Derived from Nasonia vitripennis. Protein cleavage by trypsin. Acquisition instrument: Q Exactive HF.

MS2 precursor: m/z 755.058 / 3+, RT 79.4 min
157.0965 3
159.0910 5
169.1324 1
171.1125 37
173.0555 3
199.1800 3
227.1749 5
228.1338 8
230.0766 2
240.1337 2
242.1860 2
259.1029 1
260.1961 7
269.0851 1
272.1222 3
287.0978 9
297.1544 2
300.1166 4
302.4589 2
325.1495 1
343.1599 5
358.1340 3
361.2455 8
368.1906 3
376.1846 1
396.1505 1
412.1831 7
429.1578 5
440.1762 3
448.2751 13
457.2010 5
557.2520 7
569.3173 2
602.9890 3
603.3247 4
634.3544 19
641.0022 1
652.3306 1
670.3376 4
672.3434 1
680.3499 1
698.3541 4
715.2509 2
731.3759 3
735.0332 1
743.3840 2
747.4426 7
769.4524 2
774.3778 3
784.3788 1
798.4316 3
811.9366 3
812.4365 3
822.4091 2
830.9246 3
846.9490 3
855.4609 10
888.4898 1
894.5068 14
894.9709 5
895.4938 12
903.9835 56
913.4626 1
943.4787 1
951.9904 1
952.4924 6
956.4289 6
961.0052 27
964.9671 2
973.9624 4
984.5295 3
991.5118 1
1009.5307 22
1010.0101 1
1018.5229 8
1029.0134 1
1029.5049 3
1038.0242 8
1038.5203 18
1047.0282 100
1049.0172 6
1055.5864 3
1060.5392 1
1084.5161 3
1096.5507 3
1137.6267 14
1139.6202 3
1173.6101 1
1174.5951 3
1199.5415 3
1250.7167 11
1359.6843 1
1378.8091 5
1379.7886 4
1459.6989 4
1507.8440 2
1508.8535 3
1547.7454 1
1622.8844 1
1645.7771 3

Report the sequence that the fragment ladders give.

The precursor m/z of 755.058 at charge 3+ translates to a neutral mass of 2262.152 Da.

Stepping through the y ions from the C-terminus, beginning from water plus a proton (19.018):
y2 260.1961: +241.1783 = a gap that fits K + L/I (order open)
y3 361.2455: +101.0494 = T
y4 448.2751: +87.0296 = S
y5 634.3544: +186.0793 = W
y6 747.4426: +113.0882 = L/I
y7 894.5068: +147.0642 = F
y8 1009.5307: +115.0239 = D
y9 1137.6267: +128.0960 = K
y10 1250.7167: +113.0900 = L/I
y11 1378.8091: +128.0924 = K
y12 1507.8440: +129.0349 = E
y13 1622.8844: +115.0404 = D
What remains between the final y ion and the whole peptide (MH+)? 640.28 = an unread stretch

The b series is read from the N-terminus and starts from a proton (1.007):
b2 171.1125: +170.1052 = a gap that fits A + V, or G + L/I (order open)
b3 228.1338: +57.0213 = G
b4 343.1599: +115.0261 = D
b5 457.2010: +114.0411 = N

Between the cleavages of b 457.2010 and y 1622.8844, by the precursor mass: 184.08 = a gap that fits P + S (order open)

The steps fix [170.1052 Da]GDN[184.08 Da]DEKLKDFLWST[241.1783 Da], where a mass stands for residues that they leave open. Each L may be isoleucine.

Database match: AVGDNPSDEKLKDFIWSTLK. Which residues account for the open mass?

The gap of 170.1052 is AV, calculated 170.106.
The gap of 184.08 is PS, calculated 184.085.
The gap of 241.1783 is LK, calculated 241.179.
Calculated mass 2262.153 Da; observed 2262.152 Da.

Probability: 0.99
Ions assigned: 260.1961 y2 | 361.2455 y3 | 448.2751 y4 | 634.3544 y5 | 747.4426 y6 | 894.5068 y7 | 1009.5307 y8 | 1137.6267 y9 | 569.3173 y9^2 | 1250.7167 y10 | 1378.8091 y11 | 1507.8440 y12 | 1622.8844 y13 | 811.9366 y13^2 | 855.4609 y14^2 | 903.9835 y15^2 | 961.0052 y16^2 | 1018.5229 y17^2 | 1047.0282 y18^2 | 698.3541 y18^3 | 1096.5507 y19^2 | 731.3759 y19^3 | 171.1125 b2 | 228.1338 b3 | 343.1599 b4 | 457.2010 b5 | 242.1860 y2-H2O | 991.5118 y8-H2O | 846.9490 y14-NH3^2 | 894.9709 y15-H2O^2 | 951.9904 y16-H2O^2 | 952.4924 y16-NH3^2 | 1010.0101 y17-NH3^2 | 1038.0242 y18-H2O^2 | 1038.5203 y18-NH3^2 | 325.1495 b4-H2O | 440.1762 b5-NH3 | 157.0965 internal VG | 173.0555 internal GD | 230.0766 internal DN | 272.1222 internal VGD | 287.0978 internal GDN | 300.1166 internal PSD | 376.1846 internal DFI | 429.1578 internal PSDE | 557.2520 internal PSDEK | 670.3376 internal PSDEKL | 159.0910 immonium W | 812.4365 y13^2 isotope | 1508.8535 y12 isotope